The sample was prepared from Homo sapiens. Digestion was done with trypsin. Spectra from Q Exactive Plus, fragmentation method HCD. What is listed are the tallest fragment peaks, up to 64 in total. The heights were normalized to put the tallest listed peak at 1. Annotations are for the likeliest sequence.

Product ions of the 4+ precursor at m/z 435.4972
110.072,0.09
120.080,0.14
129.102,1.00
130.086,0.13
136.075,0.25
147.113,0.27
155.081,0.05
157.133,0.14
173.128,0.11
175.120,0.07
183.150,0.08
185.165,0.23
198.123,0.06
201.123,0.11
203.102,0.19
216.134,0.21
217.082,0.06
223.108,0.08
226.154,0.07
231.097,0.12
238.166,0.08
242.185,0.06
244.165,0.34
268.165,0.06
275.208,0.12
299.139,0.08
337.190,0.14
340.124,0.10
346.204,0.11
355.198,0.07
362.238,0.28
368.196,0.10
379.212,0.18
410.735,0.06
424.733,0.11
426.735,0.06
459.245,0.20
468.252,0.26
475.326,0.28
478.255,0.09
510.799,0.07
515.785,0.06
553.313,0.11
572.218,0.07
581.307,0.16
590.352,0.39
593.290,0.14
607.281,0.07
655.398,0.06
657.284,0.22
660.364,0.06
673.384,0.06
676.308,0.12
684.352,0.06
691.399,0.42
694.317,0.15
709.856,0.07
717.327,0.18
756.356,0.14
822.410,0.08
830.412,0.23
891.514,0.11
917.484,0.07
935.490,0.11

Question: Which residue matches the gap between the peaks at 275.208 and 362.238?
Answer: The residue mass of serine (S) is 87.032, which matches the gap of 87.030.

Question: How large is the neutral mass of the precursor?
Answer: (m/z − 1.00728) × 4 = 1737.960 Da.

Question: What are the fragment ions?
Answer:
* 147.11 = y1
* 275.21 = y2
* 362.24 = y3
* 475.33 = y4
* 238.17 = y4++
* 590.35 = y5
* 691.40 = y6
* 346.20 = y6++
* 891.51 = y8
* 242.19 = b2
* 581.31 = b5
* 368.20 = b7++
* 424.73 = b8++
* 935.49 = b9
* 468.25 = b9++
* 129.10 = y1-H2O
* 130.09 = y1-NH3
* 673.38 = y6-H2O
* 917.48 = b9-H2O
* 459.25 = b9-H2O++
* 515.79 = b10-H2O++
* 553.31 = a5
* 268.17 = PGI internal
* 340.12 = SDH internal
* 355.20 = PGIS internal
* 110.07 = imm(H)

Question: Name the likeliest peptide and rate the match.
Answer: IKSDHPGISITDLSKK
ID confidence: 99%

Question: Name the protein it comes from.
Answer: FACT complex subunit SSRP1 (SSRP1, Q08945), residues 565 to 580.

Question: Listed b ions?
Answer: b2, b5, b7, b8 and b9.

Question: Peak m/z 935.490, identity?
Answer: Ion: b9. m/z: 935.490. Corresponds to the first 9 residues (IKSDHPGIS), charge 1+.